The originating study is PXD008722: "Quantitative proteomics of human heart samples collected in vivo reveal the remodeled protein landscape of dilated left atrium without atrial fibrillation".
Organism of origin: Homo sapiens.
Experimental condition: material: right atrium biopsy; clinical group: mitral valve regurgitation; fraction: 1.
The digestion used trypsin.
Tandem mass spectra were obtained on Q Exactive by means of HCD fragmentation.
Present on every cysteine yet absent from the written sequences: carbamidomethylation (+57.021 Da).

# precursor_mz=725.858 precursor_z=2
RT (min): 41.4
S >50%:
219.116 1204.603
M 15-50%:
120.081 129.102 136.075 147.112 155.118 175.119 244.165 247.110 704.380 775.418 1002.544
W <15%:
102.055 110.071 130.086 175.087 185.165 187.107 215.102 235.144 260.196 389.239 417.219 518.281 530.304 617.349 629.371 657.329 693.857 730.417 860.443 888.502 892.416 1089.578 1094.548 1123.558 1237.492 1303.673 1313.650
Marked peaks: y1 = 147.112, y2 = 260.196, y3 = 389.239, y4 = 518.281, y5 = 617.349, y6 = 704.380, y7 = 775.418, y8 = 888.502, y9 = 1002.544, y10 = 1089.578, y11 = 1204.603, y12 = 1303.673, b2 = 247.110, y1-H2O = 129.102, y1-NH3 = 130.086, a2 = 219.116, precursor-CH4SO 2+ = 693.857, internal-SV = 187.107, internal-VN(deam) = 215.102, immonium E = 102.055
Leading candidate: M(ox)VN(deam)SNLASVEELK
Estimated probability: 0.99
Calculated monoisotopic mass: 1449.7021 Da | Backbone bonds with an ion: 12 of 12 | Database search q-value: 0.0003 | Protein: Pyruvate dehydrogenase E1 component subunit alpha, somatic form, mitochondrial (PDHA1, P08559) | Taxon: Homo sapiens | Precursor neutral mass: 1449.701 Da | Residues whose order the peaks leave open: none